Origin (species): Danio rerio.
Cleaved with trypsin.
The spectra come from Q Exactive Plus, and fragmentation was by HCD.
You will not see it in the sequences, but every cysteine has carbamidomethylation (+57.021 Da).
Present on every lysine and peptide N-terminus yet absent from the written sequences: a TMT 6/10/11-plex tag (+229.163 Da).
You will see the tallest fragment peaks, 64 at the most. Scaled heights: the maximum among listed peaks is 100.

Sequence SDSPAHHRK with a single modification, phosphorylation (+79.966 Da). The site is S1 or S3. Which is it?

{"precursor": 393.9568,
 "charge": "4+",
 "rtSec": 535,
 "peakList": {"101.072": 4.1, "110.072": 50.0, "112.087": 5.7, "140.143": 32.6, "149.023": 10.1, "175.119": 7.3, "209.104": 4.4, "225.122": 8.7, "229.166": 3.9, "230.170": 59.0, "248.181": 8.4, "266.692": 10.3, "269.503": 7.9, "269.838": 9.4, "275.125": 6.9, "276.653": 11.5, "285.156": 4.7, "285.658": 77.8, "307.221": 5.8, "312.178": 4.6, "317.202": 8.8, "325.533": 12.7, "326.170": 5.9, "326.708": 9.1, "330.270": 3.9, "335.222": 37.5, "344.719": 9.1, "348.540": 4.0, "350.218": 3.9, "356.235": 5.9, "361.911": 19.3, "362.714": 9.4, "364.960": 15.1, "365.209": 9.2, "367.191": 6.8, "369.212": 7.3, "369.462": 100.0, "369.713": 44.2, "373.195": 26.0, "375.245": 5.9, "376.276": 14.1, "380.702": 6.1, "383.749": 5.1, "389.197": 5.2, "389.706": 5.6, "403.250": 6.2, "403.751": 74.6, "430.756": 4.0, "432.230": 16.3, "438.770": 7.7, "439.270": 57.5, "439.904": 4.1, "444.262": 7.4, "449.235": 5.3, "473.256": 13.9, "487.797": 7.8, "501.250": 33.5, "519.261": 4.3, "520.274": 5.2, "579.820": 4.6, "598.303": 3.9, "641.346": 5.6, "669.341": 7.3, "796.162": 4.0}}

It is S3, and not S1, that fits b1 at 317.202 and b2 at 432.230. The modification lies on S3, hence SDS(+79.97)PAHHRK.

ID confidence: 99%
Ions assigned: 369.462: parent-H3PO4++++, 403.751: y4++, 230.170: tag ion, 439.270: y5++, 110.072: imm. H, 369.713: parent-H3PO4++++ iso1, 335.222: y3++, 501.250: b3-H3PO4, 432.230: b2, 376.276: y1, 325.533: y6+++, 266.692: y2++, 326.708: y3-NH3++, 317.202: b1, 269.503: y4+++, 487.797: y6++, 669.341: b5-H3PO4, 275.125: int HH, 112.087: imm. R-NH3, 579.820: y8-H3PO4++, 209.104: int AH, 430.756: y5-NH3++, 598.303: b4-H3PO4